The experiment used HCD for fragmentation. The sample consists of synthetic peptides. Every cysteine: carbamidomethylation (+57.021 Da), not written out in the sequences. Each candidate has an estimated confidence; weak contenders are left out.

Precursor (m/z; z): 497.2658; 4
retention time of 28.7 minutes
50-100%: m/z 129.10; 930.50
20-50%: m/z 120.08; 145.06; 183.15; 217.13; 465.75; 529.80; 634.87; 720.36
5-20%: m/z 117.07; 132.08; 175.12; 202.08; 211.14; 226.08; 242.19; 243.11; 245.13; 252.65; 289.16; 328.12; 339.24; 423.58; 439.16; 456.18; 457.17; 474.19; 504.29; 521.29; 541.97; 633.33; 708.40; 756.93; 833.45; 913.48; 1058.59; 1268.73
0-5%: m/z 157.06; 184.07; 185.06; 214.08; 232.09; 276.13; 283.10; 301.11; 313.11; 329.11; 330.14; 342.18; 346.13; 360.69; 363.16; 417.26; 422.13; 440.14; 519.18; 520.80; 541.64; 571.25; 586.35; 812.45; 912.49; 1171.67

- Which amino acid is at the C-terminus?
  R (arginine).

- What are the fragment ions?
  - 117.07: a2
- 120.08: immonium F
- 145.06: b2
- 175.12: y1
- 183.15: int(PI-CO)
- 184.07: int(SN-H2O)
- 202.08: int(SN)
- 211.14: int(PI)
- 214.08: b3-H2O
- 217.13: int(PF-CO)
- 232.09: b3
- 242.19: int(IK)
- 243.11: int(NQ)
- 245.13: int(PF)
- 252.65: y4^2
- 289.16: y2
- 328.12: b4-H2O
- 329.11: b4-NH3
- 330.14: int(SNQ)
- 339.24: int(PIK)
- 342.18: int(PFP)
- 346.13: b4
- 360.69: y6^2
- 423.58: y11^3
- 456.18: b5-H2O
- 457.17: b5-NH3
- 465.75: y8^2
- 474.19: b5
- 504.29: y4
- 520.80: y9-H2O^2
- 529.80: y9^2
- 571.25: b6
- 586.35: y10^2
- 633.33: y5
- 634.87: y11^2
- 708.40: y12^2
- 720.36: y6
- 756.93: y13^2
- 812.45: y14-NH3^2
- 833.45: y7
- 912.49: y8-H2O
- 913.48: y8-NH3
- 930.50: y8
- 1058.59: y9
- 1171.67: y10
- 1268.73: y11

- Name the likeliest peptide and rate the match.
  1) SGSNQPFPIKPLSESKNR 0.99

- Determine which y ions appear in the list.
  y1, y2, y4, y5, y6, y7, y8, y9, y10, y11, y12 and y13.

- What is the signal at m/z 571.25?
  m/z 571.25, ion b6, the first 6 residues (SGSNQP), charge 1+.